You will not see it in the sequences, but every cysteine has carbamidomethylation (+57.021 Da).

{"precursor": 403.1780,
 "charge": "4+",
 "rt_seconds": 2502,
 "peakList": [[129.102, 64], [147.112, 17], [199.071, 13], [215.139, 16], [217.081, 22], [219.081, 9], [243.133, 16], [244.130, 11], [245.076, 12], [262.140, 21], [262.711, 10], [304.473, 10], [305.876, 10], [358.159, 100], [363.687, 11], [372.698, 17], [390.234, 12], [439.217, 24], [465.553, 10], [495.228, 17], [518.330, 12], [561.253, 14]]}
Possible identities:
1) IEDMDEDEDKKDK, probability 99%
Modifications: none; Residues whose order the peaks leave open: I1-E2, D5-E6, D7-D9
Matched peaks:
129.102	y1-H2O
147.112	y1
215.139	a2
217.081	internal ED-CO
243.133	b2
244.130	y2-H2O
245.076	internal ED
262.140	y2
358.159	b3
372.698	y6-H2O²⁺
390.234	y3
439.217	y7²⁺
495.228	y8-NH3²⁺
518.330	y4
561.253	y9²⁺

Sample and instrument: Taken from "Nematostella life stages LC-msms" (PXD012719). Sample source (organism): Nematostella vectensis. enzyme=trypsin. These are HCD spectra acquired on Q Exactive.